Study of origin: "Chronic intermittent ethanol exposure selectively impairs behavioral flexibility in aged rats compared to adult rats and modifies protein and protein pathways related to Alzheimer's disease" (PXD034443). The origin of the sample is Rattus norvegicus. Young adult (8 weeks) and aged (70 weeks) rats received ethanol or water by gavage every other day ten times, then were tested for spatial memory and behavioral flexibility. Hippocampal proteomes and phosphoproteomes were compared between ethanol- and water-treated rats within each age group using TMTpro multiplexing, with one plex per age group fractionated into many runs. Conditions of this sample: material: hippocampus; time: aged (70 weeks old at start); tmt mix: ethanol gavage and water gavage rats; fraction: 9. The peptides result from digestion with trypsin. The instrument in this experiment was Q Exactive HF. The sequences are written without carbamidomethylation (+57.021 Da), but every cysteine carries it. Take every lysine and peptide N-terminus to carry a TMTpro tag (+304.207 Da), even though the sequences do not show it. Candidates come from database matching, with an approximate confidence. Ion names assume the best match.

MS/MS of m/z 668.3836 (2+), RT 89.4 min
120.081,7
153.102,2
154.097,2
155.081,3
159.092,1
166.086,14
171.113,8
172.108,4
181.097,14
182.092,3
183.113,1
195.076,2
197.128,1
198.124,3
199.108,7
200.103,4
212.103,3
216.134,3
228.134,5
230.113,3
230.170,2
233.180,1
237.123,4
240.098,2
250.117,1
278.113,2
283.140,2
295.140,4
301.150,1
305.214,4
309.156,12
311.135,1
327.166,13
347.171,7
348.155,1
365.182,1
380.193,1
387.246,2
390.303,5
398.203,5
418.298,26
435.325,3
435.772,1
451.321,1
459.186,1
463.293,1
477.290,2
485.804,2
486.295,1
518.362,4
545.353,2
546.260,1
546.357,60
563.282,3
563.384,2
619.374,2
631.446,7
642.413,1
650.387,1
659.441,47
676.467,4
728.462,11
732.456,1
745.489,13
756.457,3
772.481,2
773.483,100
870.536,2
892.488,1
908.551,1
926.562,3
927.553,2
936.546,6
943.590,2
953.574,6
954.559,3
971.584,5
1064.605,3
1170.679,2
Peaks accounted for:
* 166.09 = y1
* 237.12 = y2
* 365.18 = y3
* 563.28 = y5
* 418.30 = b1
* 546.36 = b2
* 659.44 = b3
* 773.48 = b4
* 870.54 = b5
* 971.58 = b6
* 1170.68 = b8
* 347.17 = y3-H2O
* 348.16 = y3-NH3
* 546.26 = y5-NH3
* 642.41 = b3-NH3
* 756.46 = b4-NH3
* 953.57 = b6-H2O
* 954.56 = b6-NH3
* 390.30 = a1
* 518.36 = a2
* 631.45 = a3
* 745.49 = a4
* 943.59 = a6
* 171.11 = internal PT-CO
* 172.11 = internal QA-CO
* 181.10 = internal PT-H2O
* 199.11 = internal PT
* 200.10 = internal QA
* 212.10 = internal NP
* 228.13 = internal LN
* 230.11 = internal TQ
* 283.14 = internal TQA-H2O
* 301.15 = internal TQA
* 309.16 = internal PTQ-H2O
* 327.17 = internal PTQ
* 398.20 = internal PTQA
* 120.08 = imm(F)
* 305.21 = intact tag
Proposed peptide: LQLNPTQAF
Confidence: 99%
Chemical formula: C55[13C]7H99N13[15N]2O17 | Share of listed intensity explained: 82% | Backbone bonds with an ion: 8 of 8 | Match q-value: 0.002 | Protein: Microtubule-associated protein 1 light chain 3 alpha (Map1lc3a, Q6XVN8) | Observed mass: 1334.753 Da | Order taken from the database: none